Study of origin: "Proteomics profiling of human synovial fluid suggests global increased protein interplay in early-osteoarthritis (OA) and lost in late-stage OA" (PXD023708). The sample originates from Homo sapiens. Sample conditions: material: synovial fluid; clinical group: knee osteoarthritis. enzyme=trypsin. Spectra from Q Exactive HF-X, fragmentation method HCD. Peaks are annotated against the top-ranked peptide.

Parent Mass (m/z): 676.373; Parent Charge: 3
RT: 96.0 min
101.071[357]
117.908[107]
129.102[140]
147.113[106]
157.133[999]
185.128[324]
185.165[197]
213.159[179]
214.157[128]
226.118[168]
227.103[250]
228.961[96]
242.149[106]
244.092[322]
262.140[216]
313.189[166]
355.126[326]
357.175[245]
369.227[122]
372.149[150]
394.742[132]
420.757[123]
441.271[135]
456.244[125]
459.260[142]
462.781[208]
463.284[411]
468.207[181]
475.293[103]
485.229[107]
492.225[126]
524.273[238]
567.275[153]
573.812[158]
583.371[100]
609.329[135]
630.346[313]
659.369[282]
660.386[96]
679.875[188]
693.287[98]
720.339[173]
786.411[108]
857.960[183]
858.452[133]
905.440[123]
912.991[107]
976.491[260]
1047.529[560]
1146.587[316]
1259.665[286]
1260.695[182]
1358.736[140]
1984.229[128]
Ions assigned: y1 +K = 147.113; y2 +D = 262.140; y4 +TE = 492.225; y6 +LD = 720.339; y7 +K(cam) = 905.440; y8 +A = 976.491; y9 +A = 1047.529; y9++ = 524.273; y10 +V = 1146.587; y10++ = 573.812; y11 +L = 1259.665; y11++ = 630.346; y12 +V = 1358.736; y12++ = 679.875; y15++ +DQL = 857.960; b2 +AL = 185.128; b3 +Q = 313.189; y1-H2O = 129.102; y16-H2O++ = 912.991; a2 = 157.133; LV-CO internal = 185.165; LV internal = 213.159; LQ internal = 242.149; QD internal = 244.092; LQD internal = 357.175; QDQ internal = 372.149; DQLV internal = 456.244; Q immonium = 101.071
Candidate: ALQDQLVLVAAK(cam)LDTEDK
Assignment confidence: 90%
Could also be: -
Modified residues: carbamidomethylation on K12
Elemental formula: C88H151N23O31
Theoretical neutral mass: 2026.0946 Da
Cleavages seen: 12 of 17
Source protein: Angiotensinogen (AGT, P01019)
Residues: 74-91
Organism: Homo sapiens
Neutral mass: 2026.097 Da
Order taken from the database: A1-L2, D4-L6, L13-D14, T15-E16